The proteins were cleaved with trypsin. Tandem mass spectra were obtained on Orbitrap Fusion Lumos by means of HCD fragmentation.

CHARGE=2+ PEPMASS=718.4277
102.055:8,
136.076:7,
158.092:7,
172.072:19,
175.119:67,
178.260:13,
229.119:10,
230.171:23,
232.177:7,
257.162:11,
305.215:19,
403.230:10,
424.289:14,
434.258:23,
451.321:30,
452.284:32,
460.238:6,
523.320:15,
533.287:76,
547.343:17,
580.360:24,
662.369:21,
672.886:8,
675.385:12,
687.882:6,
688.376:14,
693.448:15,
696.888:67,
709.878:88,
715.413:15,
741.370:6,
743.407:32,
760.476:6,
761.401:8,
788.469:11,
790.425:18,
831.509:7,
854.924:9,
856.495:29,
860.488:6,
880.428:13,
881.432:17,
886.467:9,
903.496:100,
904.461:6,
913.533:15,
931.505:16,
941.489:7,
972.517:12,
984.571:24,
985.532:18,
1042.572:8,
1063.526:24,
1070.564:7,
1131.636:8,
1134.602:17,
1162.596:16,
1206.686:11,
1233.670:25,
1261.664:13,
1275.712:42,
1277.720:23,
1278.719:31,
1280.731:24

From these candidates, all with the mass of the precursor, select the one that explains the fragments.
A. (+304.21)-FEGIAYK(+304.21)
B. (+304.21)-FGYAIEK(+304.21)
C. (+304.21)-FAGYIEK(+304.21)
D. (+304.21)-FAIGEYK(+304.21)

C: (+304.21)-FAGYIEK(+304.21).

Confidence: 0.98
Annotation: b1 452.284; b4 743.407; y1 451.321; b5 856.495; y2 580.360; y6 984.571; tag ion 305.215; b6 985.532; b2 523.320; a4 715.413; y5 913.533; y3 693.448; a1 424.289; imm. E 102.055; imm. Y 136.076
Probable co-eluting peptide: (+304.21)-EIDQEAAVEVSQLRDPQHDLDR [z=4] - y1 175.119; y3 403.230; b2 547.343; b3 662.369; b4 790.425; y7 880.428